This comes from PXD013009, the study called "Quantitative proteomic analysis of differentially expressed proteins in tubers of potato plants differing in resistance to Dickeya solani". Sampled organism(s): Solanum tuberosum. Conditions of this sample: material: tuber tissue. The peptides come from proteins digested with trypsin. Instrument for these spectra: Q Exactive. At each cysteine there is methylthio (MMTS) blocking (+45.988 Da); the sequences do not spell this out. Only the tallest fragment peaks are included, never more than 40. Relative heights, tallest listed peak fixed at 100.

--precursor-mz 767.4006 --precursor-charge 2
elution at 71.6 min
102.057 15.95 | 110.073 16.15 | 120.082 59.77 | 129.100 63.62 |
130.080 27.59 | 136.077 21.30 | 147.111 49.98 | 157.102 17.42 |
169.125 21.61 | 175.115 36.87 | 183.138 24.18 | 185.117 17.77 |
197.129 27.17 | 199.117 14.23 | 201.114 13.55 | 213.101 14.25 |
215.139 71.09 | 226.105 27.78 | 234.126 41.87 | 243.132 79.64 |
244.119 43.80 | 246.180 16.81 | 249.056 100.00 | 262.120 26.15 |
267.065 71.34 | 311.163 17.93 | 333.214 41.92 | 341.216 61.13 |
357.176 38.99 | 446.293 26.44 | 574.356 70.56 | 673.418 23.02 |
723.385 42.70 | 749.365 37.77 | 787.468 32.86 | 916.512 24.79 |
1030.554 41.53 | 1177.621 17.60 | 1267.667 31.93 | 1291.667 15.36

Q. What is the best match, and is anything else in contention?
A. IENFNENVGALSVK
Confidence in the match: 0.99

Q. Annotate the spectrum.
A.
* 243.13 = b2
* 215.14 = a2
* 574.36 = y6
* 341.22 = int VGAL
* 120.08 = immonium F
* 147.11 = y1
* 333.21 = y3
* 234.13 = int NF-CO
* 1030.55 = y10
* 357.18 = b3
* 787.47 = y8
* 446.29 = y4
* 262.12 = int NF
* 916.51 = y9
* 673.42 = y7
* 1177.62 = y11
* 246.18 = y2
* 1291.67 = y12

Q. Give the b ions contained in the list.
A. b2 and b3.

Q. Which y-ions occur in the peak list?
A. y1, y2, y3, y4, y6, y7, y8, y9, y10, y11 and y12.

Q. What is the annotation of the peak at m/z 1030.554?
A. That peak, m/z 1030.554, is y10: the last 10 residues (NENVGALSVK), charge 1+.

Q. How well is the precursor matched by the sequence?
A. The deviation from the calculated m/z of 767.3990 is +2.1 ppm.